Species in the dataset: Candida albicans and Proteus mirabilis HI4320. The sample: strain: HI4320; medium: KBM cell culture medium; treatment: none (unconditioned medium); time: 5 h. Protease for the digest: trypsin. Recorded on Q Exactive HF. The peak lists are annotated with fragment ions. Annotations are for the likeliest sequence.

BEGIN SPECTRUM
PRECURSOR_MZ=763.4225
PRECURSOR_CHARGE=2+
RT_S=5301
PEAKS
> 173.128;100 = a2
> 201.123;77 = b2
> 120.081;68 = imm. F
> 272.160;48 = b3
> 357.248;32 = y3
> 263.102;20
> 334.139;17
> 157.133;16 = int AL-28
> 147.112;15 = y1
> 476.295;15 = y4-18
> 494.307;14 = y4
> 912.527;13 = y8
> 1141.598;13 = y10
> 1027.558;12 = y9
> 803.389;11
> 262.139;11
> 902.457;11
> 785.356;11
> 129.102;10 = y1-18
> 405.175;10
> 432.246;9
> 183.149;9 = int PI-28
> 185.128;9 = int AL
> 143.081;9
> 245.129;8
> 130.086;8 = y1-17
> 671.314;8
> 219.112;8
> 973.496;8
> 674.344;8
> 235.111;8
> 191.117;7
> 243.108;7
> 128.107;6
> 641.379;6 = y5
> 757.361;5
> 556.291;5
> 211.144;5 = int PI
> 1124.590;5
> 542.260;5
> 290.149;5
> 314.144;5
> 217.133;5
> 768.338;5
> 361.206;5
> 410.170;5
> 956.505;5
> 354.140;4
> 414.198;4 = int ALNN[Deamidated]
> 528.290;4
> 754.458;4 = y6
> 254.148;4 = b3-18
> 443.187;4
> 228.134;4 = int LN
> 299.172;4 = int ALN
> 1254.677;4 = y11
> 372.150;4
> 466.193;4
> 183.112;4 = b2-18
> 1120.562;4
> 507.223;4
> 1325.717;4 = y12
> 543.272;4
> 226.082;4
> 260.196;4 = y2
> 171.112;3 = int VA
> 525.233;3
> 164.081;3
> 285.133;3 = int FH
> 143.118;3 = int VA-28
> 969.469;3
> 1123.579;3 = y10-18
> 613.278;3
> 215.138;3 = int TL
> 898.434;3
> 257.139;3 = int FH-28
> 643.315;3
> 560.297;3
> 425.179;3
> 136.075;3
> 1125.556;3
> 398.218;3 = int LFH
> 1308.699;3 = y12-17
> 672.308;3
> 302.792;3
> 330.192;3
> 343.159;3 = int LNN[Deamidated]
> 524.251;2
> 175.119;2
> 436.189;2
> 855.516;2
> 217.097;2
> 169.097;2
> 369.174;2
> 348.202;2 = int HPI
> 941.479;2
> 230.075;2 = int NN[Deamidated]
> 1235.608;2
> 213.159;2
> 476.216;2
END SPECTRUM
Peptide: TVALNN[Deamidated]GTLFHPIK - confident
Modifications: deamidation on N6; Formula: C70H112N18O20; Calculated mass: 1524.8300 Da; Precursor error: +0.3 ppm; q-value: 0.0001; Source protein: Small ribosomal subunit protein uS5 (rpsE, B4F1K1); Position in protein: 73-86; Taxon: Proteus mirabilis; Precursor neutral mass: 1524.830 Da; Order not shown by the fragments: T1-V2, G7-T8